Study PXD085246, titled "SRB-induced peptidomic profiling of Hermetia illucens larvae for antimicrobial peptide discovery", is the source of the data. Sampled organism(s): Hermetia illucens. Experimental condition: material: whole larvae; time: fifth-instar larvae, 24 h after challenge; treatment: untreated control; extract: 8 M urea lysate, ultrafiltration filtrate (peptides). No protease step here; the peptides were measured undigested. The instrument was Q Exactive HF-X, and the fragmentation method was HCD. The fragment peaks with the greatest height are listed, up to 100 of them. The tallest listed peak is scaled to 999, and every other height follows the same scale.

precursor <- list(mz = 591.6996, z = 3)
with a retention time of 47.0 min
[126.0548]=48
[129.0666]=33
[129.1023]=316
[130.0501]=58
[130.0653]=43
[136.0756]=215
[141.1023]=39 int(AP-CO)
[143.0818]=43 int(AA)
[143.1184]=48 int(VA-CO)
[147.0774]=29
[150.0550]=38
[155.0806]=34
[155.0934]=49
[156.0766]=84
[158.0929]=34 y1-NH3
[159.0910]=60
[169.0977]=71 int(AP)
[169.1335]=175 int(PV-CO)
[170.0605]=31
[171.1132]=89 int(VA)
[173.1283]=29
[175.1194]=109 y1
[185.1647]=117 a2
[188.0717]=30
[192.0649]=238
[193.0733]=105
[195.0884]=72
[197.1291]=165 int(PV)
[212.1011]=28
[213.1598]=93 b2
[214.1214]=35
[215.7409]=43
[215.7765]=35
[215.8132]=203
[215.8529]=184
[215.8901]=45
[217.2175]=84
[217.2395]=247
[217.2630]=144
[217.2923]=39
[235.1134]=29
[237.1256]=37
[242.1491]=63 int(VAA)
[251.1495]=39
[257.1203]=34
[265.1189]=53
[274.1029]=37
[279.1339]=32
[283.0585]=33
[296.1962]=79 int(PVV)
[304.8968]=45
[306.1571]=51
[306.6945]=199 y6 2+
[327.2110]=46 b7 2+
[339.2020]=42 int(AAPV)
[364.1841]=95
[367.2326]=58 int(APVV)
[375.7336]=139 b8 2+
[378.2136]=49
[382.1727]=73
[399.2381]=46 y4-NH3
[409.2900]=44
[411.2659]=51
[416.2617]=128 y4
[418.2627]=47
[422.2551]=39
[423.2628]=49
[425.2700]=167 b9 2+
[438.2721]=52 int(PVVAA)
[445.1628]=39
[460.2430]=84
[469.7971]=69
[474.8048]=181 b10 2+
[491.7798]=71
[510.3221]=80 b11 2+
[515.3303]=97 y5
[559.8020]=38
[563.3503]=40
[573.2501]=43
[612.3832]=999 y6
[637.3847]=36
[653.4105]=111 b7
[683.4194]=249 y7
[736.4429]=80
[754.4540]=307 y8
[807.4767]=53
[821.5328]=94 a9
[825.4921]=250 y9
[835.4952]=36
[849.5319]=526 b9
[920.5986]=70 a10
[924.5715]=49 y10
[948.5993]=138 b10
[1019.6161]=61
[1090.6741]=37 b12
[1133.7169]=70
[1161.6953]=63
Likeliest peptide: IVAARAAPVVAAAPVVAAR - 99%
Theoretical neutral mass: 1772.0785 Da; Mass error: -0.8 ppm; Explained intensity: 55%; Backbone bonds with an ion: 11 of 18; Source protein: Larval cuticle protein A2B (HERILL_LOCUS6310, A0A7R8YT67); Protein positions: 110-128; Organism: Hermetia illucens; Observed mass: 1772.077 Da